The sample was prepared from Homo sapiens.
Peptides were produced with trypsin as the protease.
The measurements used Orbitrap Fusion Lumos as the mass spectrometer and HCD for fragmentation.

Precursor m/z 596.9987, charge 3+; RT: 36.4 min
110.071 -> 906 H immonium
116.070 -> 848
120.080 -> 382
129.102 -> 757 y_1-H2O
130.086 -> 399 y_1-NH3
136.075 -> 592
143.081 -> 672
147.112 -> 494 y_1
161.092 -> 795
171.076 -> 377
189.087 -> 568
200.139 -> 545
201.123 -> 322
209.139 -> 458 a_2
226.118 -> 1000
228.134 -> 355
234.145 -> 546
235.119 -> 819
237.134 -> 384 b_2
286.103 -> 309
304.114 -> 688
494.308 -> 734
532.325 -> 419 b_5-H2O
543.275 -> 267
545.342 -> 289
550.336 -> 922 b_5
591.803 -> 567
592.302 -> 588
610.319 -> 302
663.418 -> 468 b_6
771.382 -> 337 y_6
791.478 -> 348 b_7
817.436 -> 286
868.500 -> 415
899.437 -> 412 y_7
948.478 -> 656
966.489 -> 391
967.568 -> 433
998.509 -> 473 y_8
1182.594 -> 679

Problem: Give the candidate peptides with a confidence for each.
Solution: {"HVVTLLQVQDC[Carbamidomethyl]HVLK": "99%"}

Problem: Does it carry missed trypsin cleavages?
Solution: None present.

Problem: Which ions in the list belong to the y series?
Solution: y1, y6, y7 and y8.

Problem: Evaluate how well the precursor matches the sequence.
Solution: From the calculated m/z, 596.9978, an error of +1.5 ppm follows.

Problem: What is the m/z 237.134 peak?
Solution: Peak m/z 237.134 -> b_2: the first 2 residues (HV), charge 1+.